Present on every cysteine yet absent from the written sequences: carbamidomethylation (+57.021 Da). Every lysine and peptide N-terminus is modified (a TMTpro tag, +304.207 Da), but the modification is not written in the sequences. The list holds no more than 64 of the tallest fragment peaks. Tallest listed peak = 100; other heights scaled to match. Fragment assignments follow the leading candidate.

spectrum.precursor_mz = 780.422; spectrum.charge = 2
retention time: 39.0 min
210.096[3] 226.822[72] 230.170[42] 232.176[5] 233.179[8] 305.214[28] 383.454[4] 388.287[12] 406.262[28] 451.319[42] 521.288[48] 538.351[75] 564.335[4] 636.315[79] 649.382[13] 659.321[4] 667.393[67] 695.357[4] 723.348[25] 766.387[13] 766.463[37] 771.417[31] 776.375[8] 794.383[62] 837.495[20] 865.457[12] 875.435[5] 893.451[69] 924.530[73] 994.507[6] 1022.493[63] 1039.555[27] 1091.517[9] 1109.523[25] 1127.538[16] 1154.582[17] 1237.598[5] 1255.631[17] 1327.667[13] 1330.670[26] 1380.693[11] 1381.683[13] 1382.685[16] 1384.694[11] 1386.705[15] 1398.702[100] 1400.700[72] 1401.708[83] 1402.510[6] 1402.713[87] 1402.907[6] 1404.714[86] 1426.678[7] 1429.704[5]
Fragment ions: 451.319 y1, 538.351 y2, 667.393 y3, 766.463 y4, 837.495 y5, 924.530 y6, 1039.555 y7, 1154.582 y8, 406.262 b1, 521.288 b2, 636.315 b3, 723.348 b4, 794.383 b5, 893.451 b6, 1022.493 b7, 1109.523 b8, 649.382 y3-H2O, 776.375 b5-H2O, 875.435 b6-H2O, 1091.517 b8-H2O, 766.387 a5, 865.457 a6, 771.417 parent-H2O++, 305.214 intact tag
Assignment: TDDSAVESK
Est. probability: 0.99
Alternative assignments: -
Elemental formula: C53[13C]14H112N12[15N]4O25 | Calculated mass: 1558.8336 Da | Explained intensity: 54% | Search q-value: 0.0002 | Protein's organism: Bdellovibrio bacteriovorus | Precursor neutral mass: 1558.829 Da | Residues whose order the peaks leave open: none

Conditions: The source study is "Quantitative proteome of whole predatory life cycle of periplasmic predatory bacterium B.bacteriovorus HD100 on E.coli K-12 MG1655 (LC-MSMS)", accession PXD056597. Taxon: Bdellovibrio bacteriovorus HD100. The sample: strain: HD100 and K-12 MG1655; material: cell pellet; genotype: wild type; medium: Ca/HEPES buffer. The protease used was trypsin. Spectrometer: Orbitrap Fusion Lumos.